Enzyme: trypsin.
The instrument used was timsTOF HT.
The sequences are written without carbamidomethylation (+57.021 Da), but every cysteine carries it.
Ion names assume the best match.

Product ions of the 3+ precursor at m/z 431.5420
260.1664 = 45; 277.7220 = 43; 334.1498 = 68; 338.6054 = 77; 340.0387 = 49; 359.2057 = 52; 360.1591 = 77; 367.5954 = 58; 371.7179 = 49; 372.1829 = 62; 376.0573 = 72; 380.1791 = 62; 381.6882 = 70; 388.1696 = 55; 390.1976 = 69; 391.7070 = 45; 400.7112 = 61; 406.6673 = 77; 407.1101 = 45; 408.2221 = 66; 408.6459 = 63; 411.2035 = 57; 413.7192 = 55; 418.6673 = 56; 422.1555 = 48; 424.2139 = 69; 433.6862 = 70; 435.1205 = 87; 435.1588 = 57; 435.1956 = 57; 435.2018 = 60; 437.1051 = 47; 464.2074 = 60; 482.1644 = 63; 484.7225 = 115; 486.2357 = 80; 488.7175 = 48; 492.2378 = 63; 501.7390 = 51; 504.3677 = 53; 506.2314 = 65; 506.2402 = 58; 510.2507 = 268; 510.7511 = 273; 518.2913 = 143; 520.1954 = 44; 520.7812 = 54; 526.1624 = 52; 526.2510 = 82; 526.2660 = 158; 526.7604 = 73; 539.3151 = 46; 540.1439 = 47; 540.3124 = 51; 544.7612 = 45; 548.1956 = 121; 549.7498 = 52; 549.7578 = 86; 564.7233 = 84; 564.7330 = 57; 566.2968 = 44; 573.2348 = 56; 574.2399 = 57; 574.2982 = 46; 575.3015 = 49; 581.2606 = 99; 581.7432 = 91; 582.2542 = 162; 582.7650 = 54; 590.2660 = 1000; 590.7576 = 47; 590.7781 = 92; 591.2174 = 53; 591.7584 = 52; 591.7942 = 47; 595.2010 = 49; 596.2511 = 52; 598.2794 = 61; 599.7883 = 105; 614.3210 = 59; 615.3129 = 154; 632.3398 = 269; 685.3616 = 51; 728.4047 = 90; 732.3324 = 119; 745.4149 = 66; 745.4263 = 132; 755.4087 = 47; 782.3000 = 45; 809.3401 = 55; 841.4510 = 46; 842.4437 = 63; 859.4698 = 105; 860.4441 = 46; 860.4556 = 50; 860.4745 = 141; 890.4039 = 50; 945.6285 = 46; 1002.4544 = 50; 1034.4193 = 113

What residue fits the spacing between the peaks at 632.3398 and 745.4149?
Measured gap 113.0751 versus residue mass 113.0841: a match to leucine or isoleucine (L/I).

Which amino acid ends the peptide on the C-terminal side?
Lysine (K)

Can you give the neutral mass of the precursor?
In daltons, 1291.604, from (m/z − 1.00728) × 3.

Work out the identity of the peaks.
390.1976 = y3, 518.2913 = y4, 632.3398 = y5, 745.4149 = y6, 859.4698 = y7, 510.2507 = y8(2+), 590.2660 = y9(2+), 548.1956 = b4, 372.1829 = y3-H2O, 614.3210 = y5-H2O, 615.3129 = y5-NH3, 728.4047 = y6-NH3, 841.4510 = y7-H2O, 842.4437 = y7-NH3, 1002.4544 = y8-NH3, 501.7390 = y8-NH3(2+), 581.2606 = y9-H2O(2+), 581.7432 = y9-NH3(2+), 510.7511 = y8(2+) isotope

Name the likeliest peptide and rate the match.
1. ICCNINKQDK - very strong

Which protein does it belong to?
Transcription regulator TrmB N-terminal domain-containing protein (NEF87_000855, A0ABY6HMF9), residues 465 to 474.

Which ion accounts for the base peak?
Ion: y9(2+). m/z: 590.2660. Corresponds to the last 9 residues (CCNINKQDK), charge 2+.

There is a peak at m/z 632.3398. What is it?
That peak, m/z 632.3398, is y5: the last 5 residues (NKQDK), charge 1+.